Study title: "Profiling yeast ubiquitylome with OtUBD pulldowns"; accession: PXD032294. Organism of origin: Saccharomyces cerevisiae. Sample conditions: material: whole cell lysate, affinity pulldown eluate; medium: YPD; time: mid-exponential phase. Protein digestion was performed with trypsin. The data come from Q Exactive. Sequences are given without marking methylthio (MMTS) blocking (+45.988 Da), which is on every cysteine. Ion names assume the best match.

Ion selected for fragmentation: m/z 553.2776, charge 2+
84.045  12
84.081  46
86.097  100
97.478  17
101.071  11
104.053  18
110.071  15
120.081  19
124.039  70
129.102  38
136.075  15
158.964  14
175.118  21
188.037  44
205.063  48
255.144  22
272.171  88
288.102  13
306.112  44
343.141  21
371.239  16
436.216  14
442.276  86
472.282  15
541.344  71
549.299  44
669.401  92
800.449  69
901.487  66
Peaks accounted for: 175.118 y(1) +R; 272.171 y(2) +P; 371.239 y(3) +V; 442.276 y(4) +A; 541.344 y(5) +V; 669.401 y(6) +Q; 800.449 y(7) +M; 901.487 y(8) +T; 205.063 b(2) +GM(ox); 306.112 b(3) +T; 255.144 y(2)-17; 288.102 b(3)-18; 84.045 immonium Q-17; 101.071 immonium Q; 104.053 immonium M
Hits: {"GM(ox)TMQVAVPR": 0.99}
Precursor error: -1.2 ppm
Protein: Fatty acid synthase subunit beta (FAS1, P07149)
Taxon: Saccharomyces cerevisiae
Observed mass: 1104.541 Da
Order not fixed by the main ion series: G1-M2